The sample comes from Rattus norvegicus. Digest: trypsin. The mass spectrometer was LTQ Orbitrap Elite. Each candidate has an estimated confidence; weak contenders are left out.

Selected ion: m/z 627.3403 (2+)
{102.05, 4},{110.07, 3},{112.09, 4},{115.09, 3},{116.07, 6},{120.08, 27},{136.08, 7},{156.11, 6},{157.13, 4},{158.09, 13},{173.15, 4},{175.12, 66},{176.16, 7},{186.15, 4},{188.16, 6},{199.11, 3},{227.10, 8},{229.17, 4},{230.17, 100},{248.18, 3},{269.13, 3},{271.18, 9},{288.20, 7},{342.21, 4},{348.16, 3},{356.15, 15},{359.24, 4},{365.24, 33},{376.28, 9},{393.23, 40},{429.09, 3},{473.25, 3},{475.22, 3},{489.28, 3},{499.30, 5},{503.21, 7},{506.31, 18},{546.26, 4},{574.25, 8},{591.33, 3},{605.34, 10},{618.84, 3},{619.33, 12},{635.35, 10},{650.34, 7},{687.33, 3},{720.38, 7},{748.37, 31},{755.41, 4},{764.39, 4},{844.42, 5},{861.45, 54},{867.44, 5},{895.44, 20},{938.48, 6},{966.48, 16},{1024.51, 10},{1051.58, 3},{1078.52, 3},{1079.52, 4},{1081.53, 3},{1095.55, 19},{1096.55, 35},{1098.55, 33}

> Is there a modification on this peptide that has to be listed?
Yes. Mods: a TMT 6/10/11-plex tag on the N-terminus.

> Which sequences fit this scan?
1. (+229.16)-YPEEFALR 99%

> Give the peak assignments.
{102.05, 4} imm E,{110.07, 3} ?,{112.09, 4} imm R-NH3,{115.09, 3} ?,{116.07, 6} ?,{120.08, 27} imm F,{136.08, 7} imm Y,{156.11, 6} ?,{157.13, 4} ?,{158.09, 13} y1-NH3,{173.15, 4} ?,{175.12, 66} y1,{176.16, 7} ?,{186.15, 4} ?,{188.16, 6} ?,{199.11, 3} int. PE-CO,{227.10, 8} int. PE,{229.17, 4} ?,{230.17, 100} intact tag,{248.18, 3} ?,{269.13, 3} ?,{271.18, 9} y2-NH3,{288.20, 7} y2,{342.21, 4} y3-NH3,{348.16, 3} int. EFA,{356.15, 15} int. PEE,{359.24, 4} y3,{365.24, 33} a1,{376.28, 9} ?,{393.23, 40} b1,{429.09, 3} ?,{473.25, 3} ?,{475.22, 3} ?,{489.28, 3} y4-NH3,{499.30, 5} ?,{503.21, 7} int. PEEF,{506.31, 18} y4,{546.26, 4} ?,{574.25, 8} int. PEEFA,{591.33, 3} a3,{605.34, 10} ?,{618.84, 3} ?,{619.33, 12} b3,{635.35, 10} y5,{650.34, 7} ?,{687.33, 3} int. PEEFAL,{720.38, 7} a4,{748.37, 31} b4,{755.41, 4} ?,{764.39, 4} y6,{844.42, 5} y7-NH3,{861.45, 54} y7,{867.44, 5} a5,{895.44, 20} b5,{938.48, 6} a6,{966.48, 16} b6,{1024.51, 10} ?,{1051.58, 3} ?,{1078.52, 3} ?,{1079.52, 4} ?,{1081.53, 3} ?,{1095.55, 19} ?,{1096.55, 35} ?,{1098.55, 33} ?

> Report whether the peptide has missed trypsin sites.
None.

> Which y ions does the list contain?
y1, y2, y3, y4, y5, y6 and y7.